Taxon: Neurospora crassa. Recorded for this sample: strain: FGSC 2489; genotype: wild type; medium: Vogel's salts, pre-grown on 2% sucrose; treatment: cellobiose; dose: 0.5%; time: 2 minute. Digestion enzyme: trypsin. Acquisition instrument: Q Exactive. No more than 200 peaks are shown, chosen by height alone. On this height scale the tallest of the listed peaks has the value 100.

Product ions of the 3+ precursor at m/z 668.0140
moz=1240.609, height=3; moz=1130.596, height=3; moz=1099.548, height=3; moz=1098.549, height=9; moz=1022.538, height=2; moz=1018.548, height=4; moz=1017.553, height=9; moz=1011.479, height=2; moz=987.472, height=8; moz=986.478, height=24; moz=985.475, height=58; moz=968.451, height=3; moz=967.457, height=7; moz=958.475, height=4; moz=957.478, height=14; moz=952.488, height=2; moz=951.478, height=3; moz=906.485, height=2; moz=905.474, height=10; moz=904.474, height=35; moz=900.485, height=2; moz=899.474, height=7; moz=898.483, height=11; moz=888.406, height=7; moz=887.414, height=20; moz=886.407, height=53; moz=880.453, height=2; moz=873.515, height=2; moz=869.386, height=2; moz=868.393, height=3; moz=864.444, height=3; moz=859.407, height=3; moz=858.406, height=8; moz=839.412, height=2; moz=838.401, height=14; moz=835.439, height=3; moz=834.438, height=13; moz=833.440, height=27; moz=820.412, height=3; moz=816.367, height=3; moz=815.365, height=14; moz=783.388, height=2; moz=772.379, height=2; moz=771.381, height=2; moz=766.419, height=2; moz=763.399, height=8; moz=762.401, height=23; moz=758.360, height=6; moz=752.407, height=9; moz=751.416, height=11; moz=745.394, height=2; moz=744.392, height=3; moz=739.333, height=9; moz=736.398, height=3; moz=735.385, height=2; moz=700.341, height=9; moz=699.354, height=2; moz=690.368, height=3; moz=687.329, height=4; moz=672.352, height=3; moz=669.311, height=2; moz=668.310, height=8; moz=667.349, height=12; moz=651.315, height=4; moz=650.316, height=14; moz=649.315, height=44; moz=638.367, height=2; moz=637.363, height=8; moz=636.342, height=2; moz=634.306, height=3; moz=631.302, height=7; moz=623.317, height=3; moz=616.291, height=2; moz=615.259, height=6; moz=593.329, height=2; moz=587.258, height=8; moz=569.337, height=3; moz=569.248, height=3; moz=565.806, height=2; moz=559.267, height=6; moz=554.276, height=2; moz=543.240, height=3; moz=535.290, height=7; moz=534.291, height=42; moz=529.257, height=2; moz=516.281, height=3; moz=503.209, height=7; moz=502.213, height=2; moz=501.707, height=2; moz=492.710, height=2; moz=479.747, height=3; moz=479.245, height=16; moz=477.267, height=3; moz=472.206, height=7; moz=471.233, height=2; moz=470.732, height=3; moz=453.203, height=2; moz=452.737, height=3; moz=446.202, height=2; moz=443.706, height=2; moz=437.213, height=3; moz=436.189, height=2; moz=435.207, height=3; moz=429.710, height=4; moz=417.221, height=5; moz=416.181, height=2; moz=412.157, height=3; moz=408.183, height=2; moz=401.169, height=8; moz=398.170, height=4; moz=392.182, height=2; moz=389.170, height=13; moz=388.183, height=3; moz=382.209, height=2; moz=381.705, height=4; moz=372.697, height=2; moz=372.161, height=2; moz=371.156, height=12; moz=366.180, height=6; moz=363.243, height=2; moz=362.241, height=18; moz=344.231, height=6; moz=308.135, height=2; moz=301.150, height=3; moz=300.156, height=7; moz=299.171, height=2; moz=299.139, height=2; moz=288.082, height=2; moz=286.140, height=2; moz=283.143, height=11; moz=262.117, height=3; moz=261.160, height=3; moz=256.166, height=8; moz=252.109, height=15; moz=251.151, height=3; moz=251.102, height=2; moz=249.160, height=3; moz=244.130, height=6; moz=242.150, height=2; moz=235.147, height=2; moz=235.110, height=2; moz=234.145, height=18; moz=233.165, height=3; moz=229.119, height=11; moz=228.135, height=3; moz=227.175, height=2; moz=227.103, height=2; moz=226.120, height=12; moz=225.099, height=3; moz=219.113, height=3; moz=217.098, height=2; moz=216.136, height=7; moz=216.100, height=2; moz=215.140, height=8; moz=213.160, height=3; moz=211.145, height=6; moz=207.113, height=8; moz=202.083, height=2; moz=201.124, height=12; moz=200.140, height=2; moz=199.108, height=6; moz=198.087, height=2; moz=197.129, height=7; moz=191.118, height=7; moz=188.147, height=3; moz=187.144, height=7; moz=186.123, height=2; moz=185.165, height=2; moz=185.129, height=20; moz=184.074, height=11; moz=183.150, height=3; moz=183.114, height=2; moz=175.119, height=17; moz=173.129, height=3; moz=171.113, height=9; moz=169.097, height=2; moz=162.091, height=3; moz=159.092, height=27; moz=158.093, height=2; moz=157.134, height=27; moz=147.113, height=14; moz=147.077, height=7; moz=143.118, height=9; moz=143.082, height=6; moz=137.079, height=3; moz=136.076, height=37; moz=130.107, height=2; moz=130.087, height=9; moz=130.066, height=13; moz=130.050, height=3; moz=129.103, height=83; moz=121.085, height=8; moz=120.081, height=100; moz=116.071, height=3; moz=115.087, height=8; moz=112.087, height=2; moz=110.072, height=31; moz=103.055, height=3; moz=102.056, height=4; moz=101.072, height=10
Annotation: 147.11 y1 | 234.15 y2 | 362.24 y3 | 477.27 y4 | 534.29 y5 | 649.32 y6 | 762.40 y7 | 381.71 y7++ | 833.44 y8 | 417.22 y8++ | 904.47 y9 | 452.74 y9++ | 1017.55 y10 | 235.11 b2 | 587.26 b5 | 700.34 b6 | 815.37 b7 | 408.18 b7++ | 886.41 b8 | 443.71 b8++ | 985.48 b9 | 1098.55 b10 | 129.10 y1-H2O | 130.09 y1-NH3 | 216.14 y2-H2O | 344.23 y3-H2O | 516.28 y5-H2O | 631.30 y6-H2O | 744.39 y7-H2O | 372.70 y7-H2O++ | 217.10 b2-H2O | 569.25 b5-H2O | 868.39 b8-H2O | 967.46 b9-H2O | 207.11 a2 | 559.27 a5 | 858.41 a8 | 957.48 a9 | 115.09 int AA-CO | 143.08 int AA | 143.12 int AV-CO | 157.13 int LA-CO | 171.11 int AV | 185.13 int LA | 185.17 int VL-CO | 198.09 int SQ-H2O | 201.12 int LD-CO | 213.16 int VL | 216.10 int SQ | 225.10 int SH | 229.12 int LD | 244.13 int DK | 251.15 int HL | 256.17 int LAA | 286.14 int DAV | 288.08 int DGD | 300.16 int LDA | 301.15 int GDK | 366.18 int HLD | 388.18 int GDKS | 401.17 int LDGD | 416.18 int DGDK | 437.21 int HLDA | 101.07 immonium Q | 110.07 immonium H | 120.08 immonium F | 121.09 immonium F isotope | 235.15 y2 isotope | 363.24 y3 isotope | 382.21 y7++ isotope | 535.29 y5 isotope | 650.32 y6 isotope | 651.32 y6 2nd isotope | 745.39 y7-H2O isotope | 763.40 y7 isotope | 816.37 b7 isotope | 834.44 y8 isotope | 835.44 y8 2nd isotope | 859.41 a8 isotope | 887.41 b8 isotope | 905.47 y9 isotope | 906.49 y9 2nd isotope | 958.48 a9 isotope | 986.48 b9 isotope | 1018.55 y10 isotope | 1099.55 b10 isotope
Matches:
1. FSQSHLDAVLAALDGDKSK (near certain)
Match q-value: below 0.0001
Protein: 1-(5-phosphoribosyl)-5-[(5-phosphoribosylamino)methylideneamino] imidazole-4-carboxamide isomerase (his-7, Q7RXQ8)
Position in protein: 113-131
Taxon: Neurospora crassa
Residues whose order the peaks leave open: F1-S2, Q3-H5